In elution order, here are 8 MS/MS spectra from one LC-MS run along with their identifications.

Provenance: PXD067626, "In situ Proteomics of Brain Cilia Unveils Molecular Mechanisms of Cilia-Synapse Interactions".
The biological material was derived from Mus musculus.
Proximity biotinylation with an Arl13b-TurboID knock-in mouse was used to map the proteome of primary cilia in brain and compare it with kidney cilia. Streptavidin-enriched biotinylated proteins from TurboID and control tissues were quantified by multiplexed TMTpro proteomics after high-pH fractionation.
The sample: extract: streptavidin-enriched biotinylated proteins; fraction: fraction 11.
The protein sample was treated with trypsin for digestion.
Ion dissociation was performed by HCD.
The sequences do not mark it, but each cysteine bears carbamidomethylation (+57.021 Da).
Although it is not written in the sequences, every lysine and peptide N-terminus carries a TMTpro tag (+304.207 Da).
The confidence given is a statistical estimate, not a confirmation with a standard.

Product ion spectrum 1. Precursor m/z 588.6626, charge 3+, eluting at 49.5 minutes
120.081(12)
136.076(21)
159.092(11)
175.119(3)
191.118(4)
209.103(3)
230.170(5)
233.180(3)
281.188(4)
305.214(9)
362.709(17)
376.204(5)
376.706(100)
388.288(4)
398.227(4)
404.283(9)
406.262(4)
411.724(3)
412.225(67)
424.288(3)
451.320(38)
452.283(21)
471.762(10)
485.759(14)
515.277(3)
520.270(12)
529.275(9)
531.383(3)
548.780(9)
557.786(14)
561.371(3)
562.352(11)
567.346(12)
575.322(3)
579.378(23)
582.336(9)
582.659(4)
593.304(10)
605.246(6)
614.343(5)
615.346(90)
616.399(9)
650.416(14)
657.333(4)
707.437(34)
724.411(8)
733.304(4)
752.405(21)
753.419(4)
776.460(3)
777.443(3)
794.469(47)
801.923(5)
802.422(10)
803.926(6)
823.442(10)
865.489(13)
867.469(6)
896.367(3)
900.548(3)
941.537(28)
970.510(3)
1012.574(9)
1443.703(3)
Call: FYHAFSGAQK (prob. 99%)
PTMs: only the fixed ones
Error: +0.4 ppm
Termini: one end was not made by the enzyme
Peak annotations: 120.081 = imm F, 136.076 = imm Y, 209.103 = int(HA), 305.214 = whole tag, 376.706 = b(3)++, 412.225 = b(4)++, 424.288 = a(1), 451.320 = y(1), 452.283 = b(1), 485.759 = b(5)++, 520.270 = b(6)-H2O++, 529.275 = b(6)++, 548.780 = b(7)-H2O++, 557.786 = b(7)++, 561.371 = y(2)-H2O, 562.352 = y(2)-NH3, 575.322 = y(8)++, 579.378 = y(2), 582.659 = parent-H2O+++, 593.304 = b(8)++, 615.346 = b(2), 650.416 = y(3), 657.333 = b(9)++, 707.437 = y(4), 724.411 = a(3), 752.405 = b(3), 776.460 = y(5)-H2O, 777.443 = y(5)-NH3, 794.469 = y(5), 823.442 = b(4), 941.537 = y(6), 970.510 = b(5), 1012.574 = y(7)

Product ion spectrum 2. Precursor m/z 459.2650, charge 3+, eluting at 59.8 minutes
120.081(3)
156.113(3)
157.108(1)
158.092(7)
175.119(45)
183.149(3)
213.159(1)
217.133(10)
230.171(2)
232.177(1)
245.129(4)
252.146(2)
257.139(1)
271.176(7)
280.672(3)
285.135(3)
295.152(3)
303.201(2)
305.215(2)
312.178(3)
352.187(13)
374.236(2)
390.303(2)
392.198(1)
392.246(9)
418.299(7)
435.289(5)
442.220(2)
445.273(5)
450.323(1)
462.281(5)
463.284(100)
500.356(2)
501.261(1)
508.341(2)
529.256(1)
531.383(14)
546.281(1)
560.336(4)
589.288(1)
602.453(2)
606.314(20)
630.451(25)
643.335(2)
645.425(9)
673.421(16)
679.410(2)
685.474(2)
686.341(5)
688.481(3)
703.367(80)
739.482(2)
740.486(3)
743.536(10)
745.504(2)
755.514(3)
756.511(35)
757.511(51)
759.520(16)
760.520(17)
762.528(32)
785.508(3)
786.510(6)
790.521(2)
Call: SAPIPFFHR (prob. 99%)
PTMs: only the fixed ones
Error: -0.1 ppm
Source protein: Choline transporter-like protein 1 (Slc44a1, Q6X893)
Termini: one end was not made by the enzyme
Peak annotations: 120.081 = imm F, 157.108 = y(1)-H2O, 158.092 = y(1)-NH3, 175.119 = y(1), 217.133 = int(PF-CO), 245.129 = int(PF), 257.139 = int(FH-CO), 285.135 = int(FH), 295.152 = y(2)-NH3, 305.215 = whole tag, 312.178 = y(2), 352.187 = y(5)++, 392.198 = int(PFF), 392.246 = b(1), 435.289 = a(2), 442.220 = y(3)-NH3, 445.273 = b(2)-H2O, 463.284 = b(2), 529.256 = int(PFFH), 560.336 = b(3), 589.288 = y(4)-NH3, 606.314 = y(4), 645.425 = a(4), 673.421 = b(4), 686.341 = y(5)-NH3, 703.367 = y(5)

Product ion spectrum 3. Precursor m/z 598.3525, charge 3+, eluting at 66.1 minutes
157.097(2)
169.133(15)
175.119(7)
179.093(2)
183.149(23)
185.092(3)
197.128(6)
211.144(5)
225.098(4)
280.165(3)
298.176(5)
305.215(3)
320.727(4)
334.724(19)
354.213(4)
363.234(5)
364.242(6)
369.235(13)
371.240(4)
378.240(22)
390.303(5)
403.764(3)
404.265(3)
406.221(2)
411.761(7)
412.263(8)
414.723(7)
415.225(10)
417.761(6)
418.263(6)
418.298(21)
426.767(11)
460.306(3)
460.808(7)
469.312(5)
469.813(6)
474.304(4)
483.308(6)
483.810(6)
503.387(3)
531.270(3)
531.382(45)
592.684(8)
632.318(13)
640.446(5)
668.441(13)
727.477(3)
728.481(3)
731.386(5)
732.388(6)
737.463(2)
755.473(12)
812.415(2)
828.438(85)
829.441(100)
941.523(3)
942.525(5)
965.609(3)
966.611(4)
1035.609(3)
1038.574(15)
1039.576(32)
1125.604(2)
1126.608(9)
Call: LLHSPIPVTCPVR (prob. 99%)
PTMs: only the fixed ones
Error: +0.2 ppm
Source protein: Palmitoyl-protein thioesterase ABHD10, mitochondrial (Abhd10, Q6PE15)
Termini: one end was not made by the enzyme
Peak annotations: 157.097 = int(SP-CO), 169.133 = int(PV-CO), 175.119 = y(1), 183.149 = int(PI-CO), 185.092 = int(SP), 197.128 = int(PV), 211.144 = int(PI), 225.098 = int(HS), 280.165 = int(SPI-H2O), 298.176 = int(SPI), 305.215 = whole tag, 334.724 = b(3)++, 354.213 = y(3)-NH3, 369.235 = b(4)-H2O++, 371.240 = y(3), 378.240 = b(4)++, 390.303 = a(1), 414.723 = y(7)++, 417.761 = b(5)-H2O++, 418.263 = b(5)-H2O++ M+1, 418.298 = b(1), 426.767 = b(5)++, 474.304 = b(6)-H2O++, 483.308 = b(6)++, 483.810 = b(6)++ M+1, 503.387 = a(2), 531.270 = y(4), 531.382 = b(2), 632.318 = y(5), 640.446 = a(3), 668.441 = b(3), 727.477 = a(4), 731.386 = y(6), 737.463 = b(4)-H2O, 755.473 = b(4), 828.438 = y(7), 941.523 = y(8), 965.609 = b(6), 1038.574 = y(9), 1125.604 = y(10)

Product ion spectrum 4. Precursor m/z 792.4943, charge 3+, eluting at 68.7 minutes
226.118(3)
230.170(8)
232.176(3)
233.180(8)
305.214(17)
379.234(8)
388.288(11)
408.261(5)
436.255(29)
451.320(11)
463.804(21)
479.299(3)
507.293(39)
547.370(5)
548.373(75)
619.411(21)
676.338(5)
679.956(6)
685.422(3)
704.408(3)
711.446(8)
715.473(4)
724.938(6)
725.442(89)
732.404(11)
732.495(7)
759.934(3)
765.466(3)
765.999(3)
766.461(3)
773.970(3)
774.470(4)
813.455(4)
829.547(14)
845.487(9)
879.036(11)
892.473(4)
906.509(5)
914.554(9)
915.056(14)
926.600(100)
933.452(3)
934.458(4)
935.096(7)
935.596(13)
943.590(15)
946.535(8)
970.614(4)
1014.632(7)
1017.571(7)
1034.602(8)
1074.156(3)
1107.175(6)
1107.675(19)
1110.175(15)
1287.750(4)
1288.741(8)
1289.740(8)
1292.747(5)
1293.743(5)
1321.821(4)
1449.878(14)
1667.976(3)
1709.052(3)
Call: MAPGALTAKPPLAPK (prob. 99%)
PTMs: only the fixed ones
Error: +0.8 ppm
Source protein: TBC1 domain family member 10B (Tbc1d10b, Q8BHL3)
Peak annotations: 226.118 = int(APG), 305.214 = whole tag, 379.234 = int(PPLA), 408.261 = a(1), 436.255 = b(1), 451.320 = y(1), 463.804 = y(6)++, 479.299 = a(2), 507.293 = b(2), 548.373 = y(2), 619.411 = y(3), 679.956 = y(7)++, 704.408 = a(5), 715.473 = y(8)++, 725.442 = b(9)++, 732.404 = b(5), 732.495 = y(4), 765.999 = y(9)++, 773.970 = b(10)++, 774.470 = b(10)++ M+1, 829.547 = y(5), 845.487 = b(6), 879.036 = b(12)++, 914.554 = b(13)++, 915.056 = b(13)++ M+1, 926.600 = y(6), 935.096 = y(13)++, 935.596 = y(13)++ M+1, 946.535 = b(7), 970.614 = y(14)++, 1017.571 = b(8), 1449.878 = b(9)

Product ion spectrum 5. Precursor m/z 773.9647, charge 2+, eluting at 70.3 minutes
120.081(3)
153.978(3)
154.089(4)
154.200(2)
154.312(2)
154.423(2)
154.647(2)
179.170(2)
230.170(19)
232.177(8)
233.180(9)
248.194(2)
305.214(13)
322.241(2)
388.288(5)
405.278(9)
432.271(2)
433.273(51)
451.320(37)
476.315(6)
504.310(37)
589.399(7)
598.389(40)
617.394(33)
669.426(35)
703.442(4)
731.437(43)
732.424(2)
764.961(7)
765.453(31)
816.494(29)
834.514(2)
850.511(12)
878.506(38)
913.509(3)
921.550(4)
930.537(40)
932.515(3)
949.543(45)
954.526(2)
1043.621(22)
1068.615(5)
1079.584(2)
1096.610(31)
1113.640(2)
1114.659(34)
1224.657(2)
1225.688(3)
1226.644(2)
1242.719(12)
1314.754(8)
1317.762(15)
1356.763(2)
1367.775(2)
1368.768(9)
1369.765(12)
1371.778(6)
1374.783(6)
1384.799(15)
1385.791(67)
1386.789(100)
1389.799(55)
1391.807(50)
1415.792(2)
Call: QALNFAFK (prob. 99%)
PTMs: only the fixed ones
Error: -1.0 ppm
Termini: one end was not made by the enzyme
Peak annotations: 120.081 = imm F, 305.214 = whole tag, 405.278 = a(1), 433.273 = b(1), 451.320 = y(1), 476.315 = a(2), 504.310 = b(2), 589.399 = a(3), 598.389 = y(2), 617.394 = b(3), 669.426 = y(3), 703.442 = a(4), 731.437 = b(4), 764.961 = parent-H2O++, 765.453 = parent-NH3++, 816.494 = y(4), 850.511 = a(5), 878.506 = b(5), 913.509 = y(5)-NH3, 921.550 = a(6), 930.537 = y(5), 932.515 = b(6)-NH3, 949.543 = b(6), 1043.621 = y(6), 1068.615 = a(7), 1079.584 = b(7)-NH3, 1096.610 = b(7), 1114.659 = y(7)

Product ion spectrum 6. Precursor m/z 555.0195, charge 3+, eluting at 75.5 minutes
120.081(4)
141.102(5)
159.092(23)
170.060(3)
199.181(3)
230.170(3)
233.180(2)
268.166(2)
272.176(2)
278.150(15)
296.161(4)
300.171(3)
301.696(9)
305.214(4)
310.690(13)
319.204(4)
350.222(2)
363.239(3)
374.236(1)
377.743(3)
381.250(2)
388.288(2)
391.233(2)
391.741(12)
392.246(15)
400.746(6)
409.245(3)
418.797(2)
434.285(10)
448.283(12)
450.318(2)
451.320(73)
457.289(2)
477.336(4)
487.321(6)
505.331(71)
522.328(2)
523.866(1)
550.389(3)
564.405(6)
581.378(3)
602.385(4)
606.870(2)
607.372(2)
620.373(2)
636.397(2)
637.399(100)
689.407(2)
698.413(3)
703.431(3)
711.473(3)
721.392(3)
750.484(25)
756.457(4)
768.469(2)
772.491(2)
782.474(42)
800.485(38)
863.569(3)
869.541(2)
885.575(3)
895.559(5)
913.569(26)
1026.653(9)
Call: SLPPTIIWK (prob. 99%)
PTMs: only the fixed ones
Error: +0.1 ppm
Source protein: Neural cell adhesion molecule 1 (Ncam1, P13595)
Termini: one end was not made by the enzyme
Peak annotations: 159.092 = imm W, 272.176 = int(IW-CO), 278.150 = int(PPT-H2O), 296.161 = int(PPT), 300.171 = int(IW), 305.214 = whole tag, 310.690 = y(2)-NH3++, 319.204 = y(2)++, 392.246 = b(1), 409.245 = int(LPPT), 451.320 = y(1), 477.336 = a(2), 487.321 = b(2)-H2O, 505.331 = b(2), 522.328 = y(6)-H2O++, 602.385 = b(3), 620.373 = y(2)-NH3, 637.399 = y(2), 750.484 = y(3), 772.491 = a(5), 782.474 = b(5)-H2O, 800.485 = b(5), 863.569 = y(4), 885.575 = a(6), 895.559 = b(6)-H2O, 913.569 = b(6), 1026.653 = b(7)

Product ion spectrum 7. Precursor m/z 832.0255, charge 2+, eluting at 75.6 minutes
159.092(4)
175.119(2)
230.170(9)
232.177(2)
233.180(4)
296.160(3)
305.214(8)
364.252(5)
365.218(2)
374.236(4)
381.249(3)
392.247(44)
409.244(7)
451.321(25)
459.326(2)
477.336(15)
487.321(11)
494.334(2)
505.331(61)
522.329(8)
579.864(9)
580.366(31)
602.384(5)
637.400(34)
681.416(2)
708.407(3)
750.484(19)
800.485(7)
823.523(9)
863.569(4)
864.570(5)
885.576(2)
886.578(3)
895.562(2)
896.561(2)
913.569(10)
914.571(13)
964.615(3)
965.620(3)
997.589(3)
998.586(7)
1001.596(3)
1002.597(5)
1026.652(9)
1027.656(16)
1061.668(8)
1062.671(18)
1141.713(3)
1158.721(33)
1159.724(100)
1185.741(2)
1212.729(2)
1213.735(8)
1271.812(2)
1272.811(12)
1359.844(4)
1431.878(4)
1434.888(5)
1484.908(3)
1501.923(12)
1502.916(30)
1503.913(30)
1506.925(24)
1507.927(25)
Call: SLPPTIIWK (prob. 99%)
PTMs: only the fixed ones
Error: -0.1 ppm
Source protein: Neural cell adhesion molecule 1 (Ncam1, P13595)
Termini: one end was not made by the enzyme
Peak annotations: 159.092 = imm W, 296.160 = int(PPT), 305.214 = whole tag, 364.252 = a(1), 392.247 = b(1), 409.244 = int(LPPT), 451.321 = y(1), 477.336 = a(2), 487.321 = b(2)-H2O, 505.331 = b(2), 522.329 = y(6)-H2O++, 579.864 = y(7)++, 602.384 = b(3), 637.400 = y(2), 708.407 = int(PPTIIW), 750.484 = y(3), 800.485 = b(5), 863.569 = y(4), 864.570 = y(4) M+1, 885.576 = a(6), 895.562 = b(6)-H2O, 896.561 = b(6)-H2O M+1, 913.569 = b(6), 964.615 = y(5), 1026.652 = b(7), 1061.668 = y(6), 1158.721 = y(7), 1212.729 = b(8), 1271.812 = y(8)

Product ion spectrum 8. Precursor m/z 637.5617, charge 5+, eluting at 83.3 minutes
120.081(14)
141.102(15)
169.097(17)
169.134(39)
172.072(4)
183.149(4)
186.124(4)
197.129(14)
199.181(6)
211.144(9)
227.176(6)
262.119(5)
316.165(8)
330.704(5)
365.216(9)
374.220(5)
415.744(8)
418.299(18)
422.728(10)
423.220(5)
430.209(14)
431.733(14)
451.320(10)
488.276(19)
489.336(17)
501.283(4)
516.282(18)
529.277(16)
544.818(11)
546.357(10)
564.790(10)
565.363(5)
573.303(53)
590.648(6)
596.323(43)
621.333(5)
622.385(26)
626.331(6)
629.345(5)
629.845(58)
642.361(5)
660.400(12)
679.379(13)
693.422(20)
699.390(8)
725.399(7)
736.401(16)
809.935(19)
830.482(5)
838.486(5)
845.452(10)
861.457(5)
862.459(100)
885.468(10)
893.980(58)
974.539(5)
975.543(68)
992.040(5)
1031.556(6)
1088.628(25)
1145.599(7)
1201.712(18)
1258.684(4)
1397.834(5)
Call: LAGNSDLILPVPAFNVINGGSHAGNK (prob. 99%)
PTMs: only the fixed ones
Error: +0.8 ppm
Source protein: Gamma-enolase (Eno2, P17183)
Termini: one end was not made by the enzyme
Peak annotations: 120.081 = imm F, 141.102 = int(PA-CO), 169.097 = int(PA), 169.134 = int(PV-CO), 172.072 = int(GN), 183.149 = int(LP-CO), 197.129 = int(PV), 199.181 = int(LI-CO), 211.144 = int(LP), 227.176 = int(LI), 262.119 = int(FN), 316.165 = int(PAF), 365.216 = int(PVPA), 415.744 = y(5)++, 418.299 = b(1), 430.209 = int(PAFN), 451.320 = y(1), 489.336 = b(2), 516.282 = y(8)++, 529.277 = int(PAFNV), 546.357 = b(3), 564.790 = y(9)-NH3++, 565.363 = y(2), 573.303 = y(9)++, 596.323 = y(15)+++, 621.333 = y(10)-NH3++, 622.385 = y(3), 626.331 = int(PVPAFN), 629.345 = y(16)+++, 629.845 = y(10)++, 642.361 = int(PAFNVI), 660.400 = b(4), 679.379 = y(11)++, 693.422 = y(4), 699.390 = y(18)+++, 736.401 = y(12)++, 809.935 = y(13)++, 830.482 = y(5), 845.452 = y(14)++, 862.459 = b(6), 885.468 = y(15)-NH3++, 893.980 = y(15)++, 974.539 = y(7), 975.543 = b(7), 992.040 = y(17)++, 1031.556 = y(8), 1088.628 = b(8), 1145.599 = y(9), 1201.712 = b(9), 1258.684 = y(10), 1397.834 = b(11)